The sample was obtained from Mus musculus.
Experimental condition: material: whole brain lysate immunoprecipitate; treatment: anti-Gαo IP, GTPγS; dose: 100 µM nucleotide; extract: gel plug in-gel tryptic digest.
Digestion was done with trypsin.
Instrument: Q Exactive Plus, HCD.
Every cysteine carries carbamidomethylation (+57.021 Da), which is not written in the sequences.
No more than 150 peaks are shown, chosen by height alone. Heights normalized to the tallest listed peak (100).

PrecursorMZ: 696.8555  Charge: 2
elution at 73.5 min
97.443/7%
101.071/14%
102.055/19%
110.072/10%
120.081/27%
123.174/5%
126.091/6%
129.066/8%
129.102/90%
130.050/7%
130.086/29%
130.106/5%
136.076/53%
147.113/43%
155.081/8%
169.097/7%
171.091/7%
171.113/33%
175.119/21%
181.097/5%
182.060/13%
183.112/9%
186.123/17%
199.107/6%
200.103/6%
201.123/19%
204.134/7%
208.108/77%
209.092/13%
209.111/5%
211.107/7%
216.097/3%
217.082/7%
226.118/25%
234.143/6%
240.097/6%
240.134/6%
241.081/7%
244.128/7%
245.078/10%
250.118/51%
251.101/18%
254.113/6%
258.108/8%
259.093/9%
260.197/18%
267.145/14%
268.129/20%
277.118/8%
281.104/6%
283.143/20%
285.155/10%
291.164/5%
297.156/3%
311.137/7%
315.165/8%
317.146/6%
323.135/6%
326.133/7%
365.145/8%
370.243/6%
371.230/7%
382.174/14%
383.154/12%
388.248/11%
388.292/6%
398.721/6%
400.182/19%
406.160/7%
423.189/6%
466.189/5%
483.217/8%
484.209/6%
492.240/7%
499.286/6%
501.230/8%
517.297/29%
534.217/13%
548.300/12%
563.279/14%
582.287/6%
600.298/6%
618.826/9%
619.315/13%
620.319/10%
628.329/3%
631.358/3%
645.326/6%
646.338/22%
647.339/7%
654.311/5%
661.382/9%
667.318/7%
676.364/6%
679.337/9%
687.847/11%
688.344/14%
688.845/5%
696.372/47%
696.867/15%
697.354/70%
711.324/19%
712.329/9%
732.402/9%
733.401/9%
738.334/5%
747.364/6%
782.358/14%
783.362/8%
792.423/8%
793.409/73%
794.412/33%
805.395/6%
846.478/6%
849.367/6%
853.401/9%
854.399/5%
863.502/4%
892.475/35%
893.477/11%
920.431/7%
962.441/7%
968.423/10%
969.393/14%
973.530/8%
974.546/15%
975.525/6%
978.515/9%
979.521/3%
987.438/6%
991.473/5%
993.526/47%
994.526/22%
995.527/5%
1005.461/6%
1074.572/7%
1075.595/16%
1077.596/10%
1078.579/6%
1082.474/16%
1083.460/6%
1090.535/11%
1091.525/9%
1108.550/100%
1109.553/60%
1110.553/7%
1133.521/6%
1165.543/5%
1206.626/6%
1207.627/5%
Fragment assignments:
147.113 → y1 +K
260.197 → y2 +I
517.297 → y4 +EQ
646.338 → y5 +E
793.409 → y6 +F
892.475 → y7 +V
993.526 → y8 +T
1108.550 → y9 +D
618.826 → y10 2+ +K
285.155 → b2 +(ac)-NK
400.182 → b3 +D
501.230 → b4 +T
600.298 → b5 +V
747.364 → b6 +F
129.102 → y1-H2O
130.086 → y1-NH3
370.243 → y3-H2O
371.230 → y3-NH3
499.286 → y4-H2O
628.329 → y5-H2O
1090.535 → y9-H2O
1091.525 → y9-NH3
267.145 → b2-H2O
268.129 → b2-NH3
382.174 → b3-H2O
383.154 → b3-NH3
483.217 → b4-H2O
484.209 → b4-NH3
582.287 → b5-H2O
987.438 → b8-H2O
129.066 → a1
687.847 → precursor-H2O 2+
688.344 → precursor-NH3 2+
406.160 → int. FEE
534.217 → int. FEEQ
101.071 → immonium Q
102.055 → immonium E
120.081 → immonium F
130.106 → y1-H2O M+1
647.339 → y5 M+1
688.845 → precursor-NH3 2+ M+1
794.412 → y6 M+1
893.477 → y7 M+1
994.526 → y8 M+1
995.527 → y8 M+2
1109.553 → y9 M+1
1110.553 → y9 M+2
Potential peptides:
1. (ac)-NKDTVFEEQIK: 90%
PTMs: acetylation on the N-terminus | Molecular formula: C61H97N15O22 | Precursor error: +2.3 ppm | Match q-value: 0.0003 | Protein match: Unconventional myosin-Va (Myo5a, Q99104) | Residues: 568-578 | Species: Mus musculus | Measured neutral mass: 1391.696 Da | Order not shown by the fragments: E8-Q9